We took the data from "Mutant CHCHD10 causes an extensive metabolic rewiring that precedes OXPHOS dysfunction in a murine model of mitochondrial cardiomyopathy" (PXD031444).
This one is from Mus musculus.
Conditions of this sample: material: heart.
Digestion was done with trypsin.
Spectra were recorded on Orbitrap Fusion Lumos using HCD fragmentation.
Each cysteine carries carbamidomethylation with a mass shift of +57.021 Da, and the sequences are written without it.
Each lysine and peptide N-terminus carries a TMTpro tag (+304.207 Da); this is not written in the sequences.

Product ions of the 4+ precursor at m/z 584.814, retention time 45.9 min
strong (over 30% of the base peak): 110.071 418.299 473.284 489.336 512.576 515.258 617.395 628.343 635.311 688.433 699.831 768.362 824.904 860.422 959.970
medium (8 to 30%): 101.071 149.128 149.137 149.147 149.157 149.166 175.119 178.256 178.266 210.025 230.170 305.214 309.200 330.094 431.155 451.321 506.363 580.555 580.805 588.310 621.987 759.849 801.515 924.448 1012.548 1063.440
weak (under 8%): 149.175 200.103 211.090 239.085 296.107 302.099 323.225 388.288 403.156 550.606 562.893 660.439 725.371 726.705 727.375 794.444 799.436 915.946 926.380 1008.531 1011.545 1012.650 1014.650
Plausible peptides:
1. LAQALHEMREQHDAQVR, 99%
Modifications: only the fixed ones
Chemical formula: C92[13C]7H163N31[15N]2O30S
Bonds covered: 11 of 16
Taxon: Mus musculus
Neutral mass: 2335.227 Da
Residues whose order the peaks leave open: M8-Q11, A14-V16
Annotated peaks: 101.071 immonium Q; 110.071 immonium H; 175.119 y1; 200.103 internal-AQ; 305.214 whole tag; 418.299 b1; 473.284 y4; 489.336 b2; 512.576 y12+++; 580.555 precursor-NH3++++; 580.805 precursor-NH3++++ isotope; 588.310 y5; 617.395 b3; 621.987 b13+++; 635.311 y10++; 660.439 a4; 688.433 b4; 699.831 y11++; 725.371 y6; 759.849 y12-NH3++; 768.362 y12++; 801.515 b5; 824.904 y13++; 860.422 y14++; 915.946 y15-NH3++; 924.448 y15++; 959.970 y16++